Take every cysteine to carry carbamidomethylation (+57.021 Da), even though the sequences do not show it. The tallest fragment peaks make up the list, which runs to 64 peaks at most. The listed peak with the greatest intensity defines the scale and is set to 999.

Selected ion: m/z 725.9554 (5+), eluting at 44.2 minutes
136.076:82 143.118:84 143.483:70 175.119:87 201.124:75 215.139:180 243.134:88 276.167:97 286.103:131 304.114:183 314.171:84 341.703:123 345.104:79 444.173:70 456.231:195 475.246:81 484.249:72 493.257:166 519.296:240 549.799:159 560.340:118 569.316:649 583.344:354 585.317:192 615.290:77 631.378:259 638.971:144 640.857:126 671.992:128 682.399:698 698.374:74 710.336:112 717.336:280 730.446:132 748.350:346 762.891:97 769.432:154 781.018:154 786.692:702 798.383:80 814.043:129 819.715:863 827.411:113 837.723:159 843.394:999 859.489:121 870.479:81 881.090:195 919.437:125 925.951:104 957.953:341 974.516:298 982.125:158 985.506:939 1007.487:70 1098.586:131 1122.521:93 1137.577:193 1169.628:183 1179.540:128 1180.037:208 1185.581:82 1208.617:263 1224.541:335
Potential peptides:
1. RNANLISTDIAVDNDVNM(+15.99)EEDDKPGPSRPATVR [99%]
Chemical formula: C148H245N47O57S | Monoisotopic mass: 3624.7438 Da | Precursor mass error: -0.9 ppm | Bonds covered: 20 of 32 | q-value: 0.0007 | Protein match: Condensin complex subunit capg-1 (capg-1, G5EFJ4) | Species: Caenorhabditis elegans | Precursor neutral mass: 3624.741 Da
Labelled peaks: y1 at 175.12; IS internal at 201.12; STD-H2O internal at 286.10; STD internal at 304.11; b6^2 at 341.70; DND internal at 345.10; VDND internal at 444.17; b4 at 456.23; b9-H2O^2 at 484.25; b9^2 at 493.26; y10^2 at 519.30; b10^2 at 549.80; b5 at 569.32; y11^2 at 583.34; b11^2 at 585.32; y17^3 at 638.97; y12^2 at 640.86; y18^3 at 671.99; b6 at 682.40; y13^2 at 698.37; y19^3 at 710.34; y20^3 at 748.35; y14^2 at 762.89; b7 at 769.43; y21^3 at 786.69; b15-NH3^2 at 798.38; y22^3 at 819.72; y15^2 at 827.41; y23^3 at 843.39; b8 at 870.48; y24^3 at 881.09; y25^3 at 919.44; y17-CH4SO^2 at 925.95; y17^2 at 957.95; y27^3 at 982.13; b9 at 985.51; y18^2 at 1007.49; b10 at 1098.59; b11 at 1169.63; y21^2 at 1179.54; y21^2 iso1 at 1180.04

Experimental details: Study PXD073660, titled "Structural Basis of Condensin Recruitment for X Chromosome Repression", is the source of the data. Organism(s): Caenorhabditis elegans. Recorded for this sample: treatment: BS3 cross-linking; dose: 0.5 mM BS3; extract: in-gel trypsin digest of cross-linked bands. Proteins were subjected to digestion with trypsin. Source instrument: Orbitrap Ascend.